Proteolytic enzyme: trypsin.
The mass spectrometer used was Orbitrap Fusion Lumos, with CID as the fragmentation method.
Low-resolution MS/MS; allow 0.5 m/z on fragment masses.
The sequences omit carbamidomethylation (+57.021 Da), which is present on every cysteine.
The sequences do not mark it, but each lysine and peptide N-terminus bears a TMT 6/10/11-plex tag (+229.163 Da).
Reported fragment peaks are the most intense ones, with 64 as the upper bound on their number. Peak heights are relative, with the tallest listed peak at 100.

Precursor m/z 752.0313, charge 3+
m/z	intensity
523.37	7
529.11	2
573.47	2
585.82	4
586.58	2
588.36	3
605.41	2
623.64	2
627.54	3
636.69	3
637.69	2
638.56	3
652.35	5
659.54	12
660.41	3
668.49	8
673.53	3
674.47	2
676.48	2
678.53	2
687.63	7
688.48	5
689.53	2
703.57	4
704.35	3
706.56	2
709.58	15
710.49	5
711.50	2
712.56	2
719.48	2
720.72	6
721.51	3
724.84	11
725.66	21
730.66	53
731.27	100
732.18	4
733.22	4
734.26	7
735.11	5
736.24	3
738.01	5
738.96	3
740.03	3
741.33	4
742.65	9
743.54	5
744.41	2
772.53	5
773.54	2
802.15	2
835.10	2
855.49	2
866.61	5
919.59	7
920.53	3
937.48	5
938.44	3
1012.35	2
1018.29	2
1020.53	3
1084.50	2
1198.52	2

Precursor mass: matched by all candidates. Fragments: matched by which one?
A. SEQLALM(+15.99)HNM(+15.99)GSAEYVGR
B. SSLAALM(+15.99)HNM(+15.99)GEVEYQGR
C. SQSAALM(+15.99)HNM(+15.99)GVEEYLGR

Pick B, SSLAALM(+15.99)HNM(+15.99)GEVEYQGR. The b and y ions that match come to 4 for A, 17 for B and 6 for C.

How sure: secure, 99%
Fragment assignments: 523.37 [y4], 588.36 [b4], 652.35 [y5], 659.54 [b10^2 or b5], 668.49 [y11^2], 772.53 [b6], 773.54 [b6 13C], 866.61 [b14^2], 919.59 [b7], 937.48 [y8], 938.44 [y8 13C], 1084.50 [y9], 1198.52 [y10]